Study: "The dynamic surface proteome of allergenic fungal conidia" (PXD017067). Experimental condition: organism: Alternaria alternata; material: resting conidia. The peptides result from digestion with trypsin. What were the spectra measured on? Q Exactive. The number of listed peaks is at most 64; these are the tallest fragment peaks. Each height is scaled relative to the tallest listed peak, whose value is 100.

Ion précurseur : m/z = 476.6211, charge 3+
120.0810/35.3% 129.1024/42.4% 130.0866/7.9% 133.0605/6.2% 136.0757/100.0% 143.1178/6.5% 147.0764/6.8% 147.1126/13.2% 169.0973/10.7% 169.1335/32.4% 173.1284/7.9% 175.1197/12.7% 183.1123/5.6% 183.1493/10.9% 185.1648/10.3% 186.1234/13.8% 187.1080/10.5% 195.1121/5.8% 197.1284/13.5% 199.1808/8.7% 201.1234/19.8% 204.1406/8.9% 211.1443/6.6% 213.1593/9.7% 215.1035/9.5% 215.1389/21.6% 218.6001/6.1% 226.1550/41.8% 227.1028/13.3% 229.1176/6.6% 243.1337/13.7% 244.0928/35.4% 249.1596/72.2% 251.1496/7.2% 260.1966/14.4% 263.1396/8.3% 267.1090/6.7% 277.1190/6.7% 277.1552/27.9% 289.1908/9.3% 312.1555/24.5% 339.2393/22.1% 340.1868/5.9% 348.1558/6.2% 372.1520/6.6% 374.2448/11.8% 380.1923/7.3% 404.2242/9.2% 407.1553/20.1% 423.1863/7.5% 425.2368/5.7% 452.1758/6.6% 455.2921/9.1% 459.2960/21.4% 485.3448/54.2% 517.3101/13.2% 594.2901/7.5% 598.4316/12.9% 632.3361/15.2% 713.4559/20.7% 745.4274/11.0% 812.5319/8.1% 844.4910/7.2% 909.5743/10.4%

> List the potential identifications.
LYLEPVDIPKIK
Estimated confidence: confident, 99%
Other contenders: -

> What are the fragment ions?
- 147.11: y1 +K
- 260.20: y2 +I
- 485.34: y4 +PK
- 598.43: y5 +I
- 713.46: y6 +D
- 812.53: y7 +V
- 909.57: y8 +P
- 455.29: y8++
- 277.16: b2 +LY
- 129.10: y1-H2O
- 130.09: y1-NH3
- 249.16: a2
- 312.16: internal PVD
- 339.24: internal IPK
- 340.19: internal LEP
- 425.24: internal PVDI
- 136.08: imm. Y

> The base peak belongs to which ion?
m/z 136.0757 corresponds to imm. Y, i.e. the immonium ion of tyrosine.

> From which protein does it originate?
Pyruvate carboxylase (AA0117_g6085, A0A177DP67, Alternaria alternata), residues 997 to 1008.

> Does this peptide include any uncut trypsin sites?
1, C-terminal to K10.